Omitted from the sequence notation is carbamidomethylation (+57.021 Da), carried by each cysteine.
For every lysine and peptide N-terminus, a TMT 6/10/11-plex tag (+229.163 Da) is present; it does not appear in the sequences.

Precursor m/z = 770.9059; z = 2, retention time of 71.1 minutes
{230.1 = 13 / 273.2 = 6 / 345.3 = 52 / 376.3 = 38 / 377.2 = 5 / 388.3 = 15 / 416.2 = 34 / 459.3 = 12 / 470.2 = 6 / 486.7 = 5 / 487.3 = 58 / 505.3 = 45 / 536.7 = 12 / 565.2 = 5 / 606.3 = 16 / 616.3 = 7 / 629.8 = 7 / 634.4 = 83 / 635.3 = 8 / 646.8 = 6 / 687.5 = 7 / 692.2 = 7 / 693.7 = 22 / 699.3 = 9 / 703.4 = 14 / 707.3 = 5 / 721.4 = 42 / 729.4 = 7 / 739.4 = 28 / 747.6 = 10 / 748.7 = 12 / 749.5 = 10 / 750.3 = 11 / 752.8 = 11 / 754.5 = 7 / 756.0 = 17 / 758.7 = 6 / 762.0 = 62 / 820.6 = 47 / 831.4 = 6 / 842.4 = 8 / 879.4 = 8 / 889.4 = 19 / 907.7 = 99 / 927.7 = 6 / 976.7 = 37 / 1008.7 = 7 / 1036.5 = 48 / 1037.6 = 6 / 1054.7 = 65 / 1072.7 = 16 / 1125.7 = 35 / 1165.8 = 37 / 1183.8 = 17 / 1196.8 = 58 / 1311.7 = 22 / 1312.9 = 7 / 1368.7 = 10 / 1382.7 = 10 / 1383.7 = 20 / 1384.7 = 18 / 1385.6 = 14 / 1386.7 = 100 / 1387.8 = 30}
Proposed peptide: DAAFSWEEK
Assignment confidence: 0.99
Mods: only the fixed ones | Chemical formula: C65[13C]8H107N13[15N]2O21 | Monoisotopic mass: 1539.7975 Da | Explained intensity: 61% | Neutral mass: 1539.797 Da | Cleavage: one end was not made by the enzyme
What each peak is:
- 907.7: y5
- 634.4: y3 or b4
- 1054.7: y6
- 762.0: prec-H2O^2+
- 487.3: b3
- 1196.8: y8
- 345.3: b1
- 1036.5: b7
- 820.6: y4
- 505.3: y2
- 721.4: b5
- 376.3: y1
- 1165.8: b8
- 1125.7: y7
- 416.2: b2
- 889.4: b6-H2O or y5-H2O
- 606.3: a4
- 388.3: a2
- 703.4: b5-H2O
- 459.3: a3
- 1008.7: a7
- 377.2: y1 13C

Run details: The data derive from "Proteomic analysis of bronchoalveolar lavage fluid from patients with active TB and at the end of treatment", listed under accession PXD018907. Species: Homo sapiens. Exploratory study of the host proteome in bronchoalveolar lavage fluid supernatant from tuberculosis patients, comparing active pretreatment TB cases with clinically cured patients at the end of standard 6-month therapy (one of whom later relapsed). All ten patient samples were multiplexed in a single TMT 10-plex set and fractionated into 10 fractions before LC-MS. enzyme=trypsin. Acquisition: CID on Orbitrap Fusion Lumos. Fragments were measured at unit resolution, so match them within 0.5 m/z.